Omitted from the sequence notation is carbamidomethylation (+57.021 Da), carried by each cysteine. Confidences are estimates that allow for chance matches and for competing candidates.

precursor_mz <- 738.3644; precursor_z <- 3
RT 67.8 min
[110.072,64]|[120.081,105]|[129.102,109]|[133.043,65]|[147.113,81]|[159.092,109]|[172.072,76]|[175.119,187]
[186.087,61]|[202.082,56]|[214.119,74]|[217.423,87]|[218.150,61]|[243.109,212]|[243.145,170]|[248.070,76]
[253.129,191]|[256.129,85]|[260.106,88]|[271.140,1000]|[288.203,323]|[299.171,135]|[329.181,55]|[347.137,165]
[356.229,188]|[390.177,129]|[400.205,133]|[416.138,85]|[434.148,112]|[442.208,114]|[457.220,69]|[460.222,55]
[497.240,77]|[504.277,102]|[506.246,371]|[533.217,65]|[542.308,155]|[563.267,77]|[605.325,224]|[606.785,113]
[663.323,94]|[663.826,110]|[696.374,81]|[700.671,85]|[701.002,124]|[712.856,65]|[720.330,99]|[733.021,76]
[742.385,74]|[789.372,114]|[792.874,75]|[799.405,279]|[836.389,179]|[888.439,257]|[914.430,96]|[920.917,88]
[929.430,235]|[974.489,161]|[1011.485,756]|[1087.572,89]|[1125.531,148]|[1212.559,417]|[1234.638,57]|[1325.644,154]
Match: IK(+114.04)WSCVISNPDGHTSELR - 0.99
Share of listed intensity explained: 65%
Bonds covered: 16 of 17
Protein match: Thioredoxin binding protein TBP-2/VDUP1 (A0A0F7SMM4)
Protein positions: 529-546
Organism: Phaffia rhodozyma
Peak annotations:
110.072,Imm-H
133.043,Imm-C(cam)
159.092,Imm-W
175.119,y1+
202.082,SN internal
248.070,SC internal
260.106,CV internal
288.203,y2+
347.137,SCV internal
356.229,b2+
400.205,y7++
416.138,WSC-H2O internal
434.148,WSC internal
460.222,SCVI internal
497.240,y9-H2O++
504.277,y4+
506.246,y9++
533.217,WSCV internal
542.308,b3+
563.267,y10++
605.325,y5+
606.785,y11++
663.323,y12++
663.826,y12++ 13C
700.671,y17+++
701.002,y17+++ 13C
712.856,y13++
742.385,y6+
789.372,b5+
792.874,y14++
799.405,y7+
836.389,y15++
888.439,b6+
914.430,y8+
920.917,y16-NH3++
929.430,y16++
1011.485,y9+
1125.531,y10+
1212.559,y11+
1325.644,y12+

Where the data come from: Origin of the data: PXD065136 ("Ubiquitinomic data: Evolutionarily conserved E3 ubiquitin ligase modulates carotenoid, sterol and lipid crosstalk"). Organism: Phaffia rhodozyma. Sample conditions: strain: CBS 6938; genotype: wild type; material: cells; time: 12 h culture; extract: K-ε-GG ubiquitin remnant peptide enrichment. Protease used: trypsin. Fragmentation was carried out by HCD, with Q Exactive HF-X as the instrument.